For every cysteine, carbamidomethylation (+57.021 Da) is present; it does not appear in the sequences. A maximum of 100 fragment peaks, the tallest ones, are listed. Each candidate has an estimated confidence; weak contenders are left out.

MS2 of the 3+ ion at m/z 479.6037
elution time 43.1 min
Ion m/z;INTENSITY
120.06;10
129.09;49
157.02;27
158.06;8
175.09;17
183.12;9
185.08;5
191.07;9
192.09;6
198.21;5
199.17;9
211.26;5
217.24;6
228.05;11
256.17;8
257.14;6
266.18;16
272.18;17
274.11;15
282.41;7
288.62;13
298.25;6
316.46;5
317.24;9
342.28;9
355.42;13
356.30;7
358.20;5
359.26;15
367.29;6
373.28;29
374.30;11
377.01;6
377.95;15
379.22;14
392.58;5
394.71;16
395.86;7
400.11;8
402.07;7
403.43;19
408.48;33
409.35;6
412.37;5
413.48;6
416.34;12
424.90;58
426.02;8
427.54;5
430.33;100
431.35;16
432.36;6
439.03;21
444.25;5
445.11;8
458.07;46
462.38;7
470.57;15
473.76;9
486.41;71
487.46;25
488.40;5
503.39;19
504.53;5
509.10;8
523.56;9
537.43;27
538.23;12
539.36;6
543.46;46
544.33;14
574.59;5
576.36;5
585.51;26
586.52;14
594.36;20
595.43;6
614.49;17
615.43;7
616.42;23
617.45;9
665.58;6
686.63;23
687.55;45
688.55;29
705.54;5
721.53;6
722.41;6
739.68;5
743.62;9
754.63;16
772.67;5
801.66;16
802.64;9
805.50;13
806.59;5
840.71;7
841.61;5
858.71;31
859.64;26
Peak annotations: 175.09 (y1) | 359.26 (y3) | 430.33 (y4) | 543.46 (y5) | 614.49 (y6) | 772.67 (y8) | 266.18 (b2) | 379.22 (b3) | 594.36 (b5) | 342.28 (y3-NH3) | 576.36 (b5-H2O) | 403.43 (b8-H2O++) | 473.76 (parent-H2O+++) | 431.35 (y4 13C) | 544.33 (y5 13C) | 595.43 (b5 13C) | 615.43 (y6 13C)
Rank 1: HQLTNAGTAIAALR
Estimated confidence: secure, 99%
Modified residues: none; Formula: C61H105N21O19; Calculated mass: 1435.7896 Da; Precursor error: -0.2 ppm; Intensity explained: 23%; Bonds covered: 9 of 13; Residues the ladder does not order: H1-Q2, T4-N5, G7-T8, A12-L13

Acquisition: The origin of the sample is Methylorubrum extorquens PA1. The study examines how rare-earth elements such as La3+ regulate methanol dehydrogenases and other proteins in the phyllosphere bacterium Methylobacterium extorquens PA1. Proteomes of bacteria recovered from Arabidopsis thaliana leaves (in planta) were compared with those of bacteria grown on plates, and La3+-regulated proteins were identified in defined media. Digest: trypsin. Spectra were recorded on Orbitrap Fusion using HCD fragmentation. Expect fragment mass errors of up to 0.5 m/z.